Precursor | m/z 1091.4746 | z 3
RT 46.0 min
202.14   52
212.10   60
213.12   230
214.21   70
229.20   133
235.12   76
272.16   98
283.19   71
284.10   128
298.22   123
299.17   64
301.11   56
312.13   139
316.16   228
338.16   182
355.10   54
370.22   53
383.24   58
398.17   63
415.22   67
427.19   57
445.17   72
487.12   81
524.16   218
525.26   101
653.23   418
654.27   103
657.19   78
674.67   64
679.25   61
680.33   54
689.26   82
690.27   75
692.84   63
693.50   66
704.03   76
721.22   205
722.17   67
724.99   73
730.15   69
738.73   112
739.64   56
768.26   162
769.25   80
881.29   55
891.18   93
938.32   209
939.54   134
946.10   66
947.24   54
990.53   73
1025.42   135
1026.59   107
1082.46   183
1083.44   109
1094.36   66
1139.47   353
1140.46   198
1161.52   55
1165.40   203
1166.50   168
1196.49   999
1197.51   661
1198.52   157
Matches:
#1 DAEGNPHPEM(+15.99)APDVVNNSWGGGSGLDEWYR, near certain, 99%
PTMs: oxidation on M10
Precursor mass error: +3.6 ppm
Cleavages seen: 18 of 29
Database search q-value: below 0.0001
From protein: Bacillopeptidase F (bpr, P16397)
Peak labels:
202.14   52 "?"
212.10   60 "?"
213.12   230 "?"
214.21   70 "?"
229.20   133 "?"
235.12   76 "?"
272.16   98 "?"
283.19   71 "?"
284.10   128 "?"
298.22   123 "?"
299.17   64 "?"
301.11   56 "?"
312.13   139 "?"
316.16   228 "b_3"
338.16   182 "y_2"
355.10   54 "b_4-H2O"
370.22   53 "?"
383.24   58 "?"
398.17   63 "?"
415.22   67 "?"
427.19   57 "?"
445.17   72 "?"
487.12   81 "b_5"
524.16   218 "y_3"
525.26   101 "y_3 iso1"
653.23   418 "y_4"
654.27   103 "y_4 iso1"
657.19   78 "?"
674.67   64 "?"
679.25   61 "?"
680.33   54 "?"
689.26   82 "b_13++"
690.27   75 "?"
692.84   63 "?"
693.50   66 "?"
704.03   76 "?"
721.22   205 "b_7"
722.17   67 "b_7 iso1"
724.99   73 "?"
730.15   69 "?"
738.73   112 "b_14++"
739.64   56 "?"
768.26   162 "y_5"
769.25   80 "y_5 iso1"
881.29   55 "y_6"
891.18   93 "?"
938.32   209 "y_7"
939.54   134 "?"
946.10   66 "b_18++"
947.24   54 "?"
990.53   73 "?"
1025.42   135 "y_8"
1026.59   107 "y_8 iso1"
1082.46   183 "y_9"
1083.44   109 "y_9 iso1"
1094.36   66 "b_10"
1139.47   353 "y_10"
1140.46   198 "y_10 iso1"
1161.52   55 "?"
1165.40   203 "b_11"
1166.50   168 "b_11 iso1"
1196.49   999 "y_11"
1197.51   661 "y_11 iso1"
1198.52   157 "?"

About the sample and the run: Sample from Bacillus subtilis subsp. subtilis NCIB 3610 = ATCC 6051 = DSM 10. The sample: strain: NCIB 3610; material: pellicle biofilm cells; time: 28 h. For digestion, trypsin was used. The experiment used HCD for fragmentation. Fragments were measured at unit resolution, so match them within 0.5 m/z.